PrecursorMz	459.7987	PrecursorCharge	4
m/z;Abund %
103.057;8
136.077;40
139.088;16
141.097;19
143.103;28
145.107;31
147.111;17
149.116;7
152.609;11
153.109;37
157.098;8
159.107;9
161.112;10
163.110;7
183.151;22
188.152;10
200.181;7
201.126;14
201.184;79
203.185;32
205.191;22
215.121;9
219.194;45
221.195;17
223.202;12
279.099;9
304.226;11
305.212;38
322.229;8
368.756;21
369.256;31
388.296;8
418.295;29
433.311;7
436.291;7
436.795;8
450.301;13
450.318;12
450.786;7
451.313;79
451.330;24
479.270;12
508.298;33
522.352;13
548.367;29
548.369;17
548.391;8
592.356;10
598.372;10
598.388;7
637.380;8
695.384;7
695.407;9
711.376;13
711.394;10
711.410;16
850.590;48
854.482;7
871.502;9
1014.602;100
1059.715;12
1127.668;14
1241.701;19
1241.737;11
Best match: (itraq8)-IK(itraq8)PIIDPK(itraq8), probability 90%
Elemental formula: C65[13C]21H150N19[15N]3O20
Explained intensity: 18%
Bond coverage: 4 of 7
Precursor neutral mass: 1835.166 Da
Order taken from the database: P3-D6
Fragment annotation: y1 = 451.31 | b2 = 850.59 | tag ion = 305.21 | b1 = 418.30 | y2 = 548.37 | b4-NH3 2+ = 522.35 | y1-H2O = 433.31

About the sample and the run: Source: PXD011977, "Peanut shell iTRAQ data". Organism(s): Arachis hypogaea. Cleaved with trypsin. Instrument for these spectra: TripleTOF 5600.